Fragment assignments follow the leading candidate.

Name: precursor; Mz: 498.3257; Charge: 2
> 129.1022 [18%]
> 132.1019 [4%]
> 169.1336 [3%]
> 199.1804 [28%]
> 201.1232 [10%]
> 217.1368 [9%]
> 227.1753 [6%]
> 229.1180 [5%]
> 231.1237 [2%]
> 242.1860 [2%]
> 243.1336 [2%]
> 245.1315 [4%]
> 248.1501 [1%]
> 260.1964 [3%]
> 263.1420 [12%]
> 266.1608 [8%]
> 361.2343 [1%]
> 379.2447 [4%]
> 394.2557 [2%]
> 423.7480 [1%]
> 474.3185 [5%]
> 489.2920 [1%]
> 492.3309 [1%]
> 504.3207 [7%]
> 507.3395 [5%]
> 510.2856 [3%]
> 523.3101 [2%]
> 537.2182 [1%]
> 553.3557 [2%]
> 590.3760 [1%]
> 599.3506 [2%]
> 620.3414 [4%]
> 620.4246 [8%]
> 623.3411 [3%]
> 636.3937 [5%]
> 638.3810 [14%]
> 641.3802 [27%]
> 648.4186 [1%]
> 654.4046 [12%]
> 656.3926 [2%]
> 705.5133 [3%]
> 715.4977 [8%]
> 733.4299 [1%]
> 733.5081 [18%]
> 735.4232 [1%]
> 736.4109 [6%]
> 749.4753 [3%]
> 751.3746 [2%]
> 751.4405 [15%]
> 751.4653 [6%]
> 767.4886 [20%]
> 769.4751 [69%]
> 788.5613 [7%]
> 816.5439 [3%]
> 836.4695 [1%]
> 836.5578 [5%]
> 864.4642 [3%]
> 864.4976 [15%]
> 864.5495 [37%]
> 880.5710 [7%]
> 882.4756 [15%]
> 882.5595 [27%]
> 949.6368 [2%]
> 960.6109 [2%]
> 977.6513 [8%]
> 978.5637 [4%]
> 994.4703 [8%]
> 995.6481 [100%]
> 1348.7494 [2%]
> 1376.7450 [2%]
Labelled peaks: [(132.1019, "y1 +L"), (263.1420, "y2 +M"), (504.3207, "y4 +KI"), (641.3802, "y5 +H"), (769.4751, "y6 +K"), (882.5595, "y7 +I"), (227.1753, "b2 +LI"), (492.3309, "b4 +KH"), (620.4246, "b5 +K"), (733.5081, "b6 +I"), (864.5495, "b7 +M"), (245.1315, "y2-H2O"), (474.3185, "b4-H2O"), (715.4977, "b6-H2O"), (199.1804, "a2"), (705.5133, "a6"), (836.5578, "a7"), (995.6481, "prec"), (242.1860, "int(IK)"), (266.1608, "int(KH)"), (379.2447, "int(IKH)"), (394.2557, "int(KHK)"), (507.3395, "int(IKHK)"), (510.2856, "int(HKIM)")]
ID: LIKHKIML 0.99
Modified residues: none | Theoretical neutral mass: 994.6361 Da | Precursor mass error: +0.7 ppm | Bonds covered: 7 of 7 | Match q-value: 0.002 | Source protein: V-type proton ATPase catalytic subunit A (ATP6V1A, P38606) | Position in protein: 161-168 | Neutral mass: 994.637 Da
Likely interfering peptide: DLLTRHKL/2 at m/z 498.30, with b2 229.1180, y2 260.1964, y4 553.3557, b5 599.3506, y5 654.4046, b6 736.4109, y6 767.4886, y7 880.5710

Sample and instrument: The sample derives from Homo sapiens. Experimental condition: strain: C8166; material: T cell line cells; treatment: uninfected; extract: HLA class I-bound peptides (W6/32 immunoprecipitation). No digest: the peptides were measured without adding a protease. The mass spectrometer used for acquisition was Orbitrap Fusion Lumos.